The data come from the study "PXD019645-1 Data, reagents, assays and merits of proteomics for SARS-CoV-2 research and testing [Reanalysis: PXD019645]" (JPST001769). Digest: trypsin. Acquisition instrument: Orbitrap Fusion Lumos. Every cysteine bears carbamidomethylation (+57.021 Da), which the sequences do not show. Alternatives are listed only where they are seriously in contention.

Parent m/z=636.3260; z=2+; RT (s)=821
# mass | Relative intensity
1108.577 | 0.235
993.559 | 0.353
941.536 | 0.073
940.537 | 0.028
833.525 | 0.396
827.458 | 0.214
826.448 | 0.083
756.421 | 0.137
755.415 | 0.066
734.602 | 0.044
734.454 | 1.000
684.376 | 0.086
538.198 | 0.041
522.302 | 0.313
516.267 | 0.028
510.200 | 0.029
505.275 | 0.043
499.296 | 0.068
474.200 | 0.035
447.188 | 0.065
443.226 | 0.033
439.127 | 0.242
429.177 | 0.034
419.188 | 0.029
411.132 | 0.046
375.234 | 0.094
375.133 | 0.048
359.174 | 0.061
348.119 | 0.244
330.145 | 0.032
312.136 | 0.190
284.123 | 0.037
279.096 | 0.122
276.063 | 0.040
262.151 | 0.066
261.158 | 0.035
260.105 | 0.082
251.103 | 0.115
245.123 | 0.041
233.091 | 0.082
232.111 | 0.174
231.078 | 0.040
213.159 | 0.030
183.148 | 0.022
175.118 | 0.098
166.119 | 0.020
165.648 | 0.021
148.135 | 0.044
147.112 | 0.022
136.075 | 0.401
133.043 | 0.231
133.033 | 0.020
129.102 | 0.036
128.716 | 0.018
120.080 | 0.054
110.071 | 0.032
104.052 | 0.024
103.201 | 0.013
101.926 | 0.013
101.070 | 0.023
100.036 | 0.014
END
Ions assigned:
ion	m/z
y1	175.118
y2	262.151
y3	375.234
y4	522.302
y6	734.454
y7	833.525
y8	993.559
y9	1108.577
b2	279.096
b3	439.127
b4	538.198
y2-17	245.123
y4-17	505.275
a2	251.103
a3	411.132
a4	510.200
int VL	213.159
int CV-28	232.111
int CV	260.105
int LF	261.158
int DC	276.063
int CVV	359.174
int DCV	375.133
int DCVV	474.200
immonium F	120.080
immonium C(cam)	133.043
immonium Y	136.075
Candidate: YDCVVLFLSR
Probability: 99%
Modified residues: only the fixed ones; Chemical formula: C58H90N14O16S; Calculated monoisotopic mass: 1270.6380 Da; Intensity explained: 70%; Backbone bonds with an ion: 8 of 9; Precursor neutral mass: 1270.637 Da